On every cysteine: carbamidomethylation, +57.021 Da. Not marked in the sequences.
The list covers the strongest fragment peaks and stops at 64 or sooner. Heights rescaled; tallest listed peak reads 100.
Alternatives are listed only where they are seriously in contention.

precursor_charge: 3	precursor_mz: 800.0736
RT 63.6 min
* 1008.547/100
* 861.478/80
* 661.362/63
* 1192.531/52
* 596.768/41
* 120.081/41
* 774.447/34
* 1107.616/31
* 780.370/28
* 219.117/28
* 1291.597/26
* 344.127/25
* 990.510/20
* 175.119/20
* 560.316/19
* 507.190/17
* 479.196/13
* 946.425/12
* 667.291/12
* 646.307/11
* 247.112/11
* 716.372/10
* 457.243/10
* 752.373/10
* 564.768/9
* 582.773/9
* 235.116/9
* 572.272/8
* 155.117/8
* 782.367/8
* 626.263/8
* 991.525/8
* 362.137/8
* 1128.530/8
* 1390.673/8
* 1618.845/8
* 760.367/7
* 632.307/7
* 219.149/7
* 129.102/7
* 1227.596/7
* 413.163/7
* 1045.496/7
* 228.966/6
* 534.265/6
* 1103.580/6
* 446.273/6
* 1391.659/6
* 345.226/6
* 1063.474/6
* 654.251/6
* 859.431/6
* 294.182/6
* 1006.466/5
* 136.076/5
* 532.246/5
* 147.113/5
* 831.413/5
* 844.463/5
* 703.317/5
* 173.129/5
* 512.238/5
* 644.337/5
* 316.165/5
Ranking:
#1 M[+15.9949]VDAPHLPEGEVVFSITNTGIR [confident]
PTMs: oxidation on M1; Theoretical neutral mass: 2397.1998 Da; Precursor mass error: -0.4 ppm; Matched intensity: 75%; Backbone bonds with an ion: 16 of 21; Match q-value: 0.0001; Neutral mass: 2397.199 Da; Order not fixed by the main ion series: M1-V2, A4-H6, P8-E9, G20-I21
Explained peaks: 175.119 -> y1, 345.226 -> y3, 446.273 -> y4, 560.316 -> y5, 661.362 -> y6, 774.447 -> y7, 861.478 -> y8, 1008.547 -> y9, 1107.616 -> y10, 1618.845 -> y15, 247.112 -> b2, 362.137 -> b3, 667.291 -> b6, 780.370 -> b7, 1006.466 -> b9, 532.246 -> b10++, 1192.531 -> b11, 596.768 -> b11++, 1291.597 -> b12, 646.307 -> b12++, 1390.673 -> b13, 644.337 -> y6-NH3, 991.525 -> y9-NH3, 344.127 -> b3-H2O, 716.372 -> b7-CH4SO, 1128.530 -> b11-CH4SO, 1227.596 -> b12-CH4SO, 760.367 -> b14-H2O++, 219.117 -> a2, 752.373 -> a7, 413.163 -> internal PEGE, 512.238 -> internal PEGEV, 120.081 -> immonium F

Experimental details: Sample conditions: organism: Metallosphaera javensis; material: whole cells; treatment: none (host monoculture). Proteolysis was carried out with trypsin. The fragmentation method was HCD, and the measurements were made on Orbitrap Exploris 480.